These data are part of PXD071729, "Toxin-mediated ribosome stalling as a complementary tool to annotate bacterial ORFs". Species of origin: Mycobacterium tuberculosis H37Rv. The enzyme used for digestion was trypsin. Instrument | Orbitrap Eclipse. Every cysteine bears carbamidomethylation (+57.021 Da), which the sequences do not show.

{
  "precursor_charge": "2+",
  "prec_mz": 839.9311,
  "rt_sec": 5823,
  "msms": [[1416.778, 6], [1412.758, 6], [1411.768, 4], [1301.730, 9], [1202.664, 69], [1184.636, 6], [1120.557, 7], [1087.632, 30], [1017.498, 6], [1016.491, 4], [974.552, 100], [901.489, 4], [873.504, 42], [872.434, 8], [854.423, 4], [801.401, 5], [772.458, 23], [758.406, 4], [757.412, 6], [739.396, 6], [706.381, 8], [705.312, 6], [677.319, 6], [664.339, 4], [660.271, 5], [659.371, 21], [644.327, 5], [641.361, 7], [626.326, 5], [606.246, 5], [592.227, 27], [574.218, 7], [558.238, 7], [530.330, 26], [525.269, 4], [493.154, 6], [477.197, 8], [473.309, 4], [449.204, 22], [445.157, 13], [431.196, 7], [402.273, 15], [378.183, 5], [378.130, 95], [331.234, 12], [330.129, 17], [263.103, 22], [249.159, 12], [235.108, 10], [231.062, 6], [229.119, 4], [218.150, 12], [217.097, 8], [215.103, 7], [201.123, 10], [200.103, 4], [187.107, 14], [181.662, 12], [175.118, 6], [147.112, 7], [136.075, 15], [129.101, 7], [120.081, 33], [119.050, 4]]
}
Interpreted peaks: y1 +K = 147.11, y2 +A = 218.15, y3 +L = 331.23, y4 +A = 402.27, y5 +A = 473.31, y6 +G = 530.33, y7 +E = 659.37, y8 +L = 772.46, y9 +T = 873.50, y10 +T = 974.55, y11 +I = 1087.63, y12 +D = 1202.66, y13 +V = 1301.73, b2 +FD = 263.10, b3 +D = 378.13, b4 +V = 477.20, b5 +D = 592.23, b6 +I = 705.31, y1-H2O = 129.10, y2-NH3 = 201.12, y7-H2O = 641.36, b5-H2O = 574.22, a2 = 235.11, a4 = 449.20, a6 = 677.32, DV-CO internal = 187.11, GAA internal = 200.10, DV internal = 215.10, DI internal = 229.12, DD internal = 231.06, DDV internal = 330.13, DDVD internal = 445.16, F immonium = 120.08
Assignment: FDDVDITTLEGAALAK
Probability correct: 0.99
Mods: none | Explained intensity: 78% | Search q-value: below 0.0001 | From protein: Uncharacterized ABC transporter ATP-binding protein Rv2564 (Rv2564, P9WQI5) | Species: Mycobacterium tuberculosis | Residues whose order the peaks leave open: F1-D2